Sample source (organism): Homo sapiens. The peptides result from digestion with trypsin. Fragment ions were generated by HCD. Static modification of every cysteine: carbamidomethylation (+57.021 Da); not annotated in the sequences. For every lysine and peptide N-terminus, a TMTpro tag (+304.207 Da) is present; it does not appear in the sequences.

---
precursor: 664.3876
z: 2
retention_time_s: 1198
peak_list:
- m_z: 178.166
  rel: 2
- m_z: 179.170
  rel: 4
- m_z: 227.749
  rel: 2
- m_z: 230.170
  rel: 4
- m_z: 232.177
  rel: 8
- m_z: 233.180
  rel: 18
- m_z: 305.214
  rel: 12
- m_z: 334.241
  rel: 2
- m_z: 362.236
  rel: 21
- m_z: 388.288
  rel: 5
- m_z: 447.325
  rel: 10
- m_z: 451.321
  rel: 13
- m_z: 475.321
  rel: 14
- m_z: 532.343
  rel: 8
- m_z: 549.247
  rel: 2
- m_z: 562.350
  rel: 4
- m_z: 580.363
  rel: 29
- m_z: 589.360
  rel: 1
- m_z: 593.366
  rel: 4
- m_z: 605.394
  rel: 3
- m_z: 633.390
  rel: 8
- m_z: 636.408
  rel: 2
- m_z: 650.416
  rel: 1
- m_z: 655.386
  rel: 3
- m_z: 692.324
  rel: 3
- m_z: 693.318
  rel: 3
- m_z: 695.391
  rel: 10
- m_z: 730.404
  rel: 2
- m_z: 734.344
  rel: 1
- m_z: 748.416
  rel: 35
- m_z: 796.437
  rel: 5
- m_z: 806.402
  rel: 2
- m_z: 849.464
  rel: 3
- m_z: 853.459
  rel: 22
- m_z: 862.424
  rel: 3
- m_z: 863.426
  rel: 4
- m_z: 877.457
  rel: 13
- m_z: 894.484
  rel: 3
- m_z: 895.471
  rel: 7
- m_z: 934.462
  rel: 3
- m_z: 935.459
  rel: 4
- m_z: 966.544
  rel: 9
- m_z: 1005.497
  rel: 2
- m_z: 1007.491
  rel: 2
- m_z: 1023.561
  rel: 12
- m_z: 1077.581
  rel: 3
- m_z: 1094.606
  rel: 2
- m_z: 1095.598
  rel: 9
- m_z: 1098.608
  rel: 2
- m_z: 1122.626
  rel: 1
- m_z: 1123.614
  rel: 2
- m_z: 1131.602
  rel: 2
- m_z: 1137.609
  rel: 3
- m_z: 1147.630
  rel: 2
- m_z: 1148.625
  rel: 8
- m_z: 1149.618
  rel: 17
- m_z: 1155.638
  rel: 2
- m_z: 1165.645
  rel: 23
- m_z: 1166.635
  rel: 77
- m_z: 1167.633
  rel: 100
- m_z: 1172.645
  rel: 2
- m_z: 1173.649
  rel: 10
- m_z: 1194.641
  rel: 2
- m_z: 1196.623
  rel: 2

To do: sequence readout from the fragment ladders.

With m/z 664.3876 and charge 2+, the precursor has a neutral mass of 1326.761 Da.

With water plus a proton (19.018) as the starting point, the y ladder from the C-terminus reads:
y1 451.321: +432.303 = K(+304.21)
y2 580.363: +129.042 = E
y3 695.391: +115.028 = D
y4 796.437: +101.046 = T
y5 853.459: +57.022 = G
y6 966.544: +113.085 = L/I
From the end of the y ladder to the whole peptide (MH+): 361.22 = G with the terminal +304.21

b ions, from the N-terminus, starting at a proton (1.007):
b1 362.236: +361.229 = G with the terminal +304.21
b2 475.321: +113.085 = L/I
b3 532.343: +57.022 = G
b4 633.390: +101.047 = T
b5 748.416: +115.026 = D
b6 877.457: +129.041 = E
Going from the last b ion to the whole peptide (MH+ minus water): 432.30 = K(+304.21)

The peptide in the match is GIGTDEK, at 1326.764 Da by calculation. Note that the steps do not separate L from I.

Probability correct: 99%
Marked peaks: 305.214 (tag ion), 334.241 (a1), 362.236 (b1), 447.325 (a2), 451.321 (y1), 475.321 (b2), 532.343 (b3), 562.350 (y2-H2O), 580.363 (y2), 605.394 (a4), 633.390 (b4), 655.386 (prec-H2O²⁺), 695.391 (y3), 730.404 (b5-H2O), 748.416 (b5), 796.437 (y4), 849.464 (a6), 853.459 (y5), 877.457 (b6), 966.544 (y6)